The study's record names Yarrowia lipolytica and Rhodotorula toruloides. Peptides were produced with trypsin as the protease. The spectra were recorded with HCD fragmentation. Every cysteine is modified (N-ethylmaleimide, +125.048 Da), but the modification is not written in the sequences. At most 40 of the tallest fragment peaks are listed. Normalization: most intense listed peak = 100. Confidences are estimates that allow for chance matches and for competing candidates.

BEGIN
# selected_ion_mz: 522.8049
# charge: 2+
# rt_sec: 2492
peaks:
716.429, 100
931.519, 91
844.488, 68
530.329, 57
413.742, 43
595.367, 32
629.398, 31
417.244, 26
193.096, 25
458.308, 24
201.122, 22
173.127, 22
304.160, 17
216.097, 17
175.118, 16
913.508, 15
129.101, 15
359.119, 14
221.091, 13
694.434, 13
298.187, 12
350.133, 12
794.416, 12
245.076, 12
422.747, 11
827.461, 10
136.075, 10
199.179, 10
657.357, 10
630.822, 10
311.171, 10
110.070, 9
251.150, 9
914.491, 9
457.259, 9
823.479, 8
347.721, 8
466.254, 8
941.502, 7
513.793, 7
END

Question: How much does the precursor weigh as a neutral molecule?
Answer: Taking the proton mass 1.00728 off the m/z and then multiplying by 2 gives 1043.595 Da.

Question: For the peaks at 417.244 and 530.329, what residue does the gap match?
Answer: For a gap of 113.085, the match is leucine or isoleucine (L/I), with residue mass 113.084.

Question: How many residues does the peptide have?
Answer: A total of 9 residues.

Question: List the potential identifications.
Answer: ISQSVLIER [99%]

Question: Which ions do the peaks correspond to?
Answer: 716.43 (y6+); 931.52 (y8+); 844.49 (y7+); 530.33 (y4+); 413.74 (y7-H2O++); 629.40 (y5+); 417.24 (y3+); 201.12 (b2+); 173.13 (a2+); 304.16 (y2+); 216.10 (SQ internal); 175.12 (y1+); 913.51 (y8-H2O+); 422.75 (y7++); 827.46 (y7-NH3+); 311.17 (b3-H2O+); 914.49 (y8-NH3+); 457.26 (y8-H2O++)

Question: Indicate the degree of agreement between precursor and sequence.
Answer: The calculated m/z comes out at 522.8060, for an error of -2.2 ppm.

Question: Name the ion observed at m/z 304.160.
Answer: The peak at m/z 304.160 is y2+: the last 2 residues (ER), charge 1+.

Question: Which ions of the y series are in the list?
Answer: y1, y2, y3, y4, y5, y6, y7 and y8.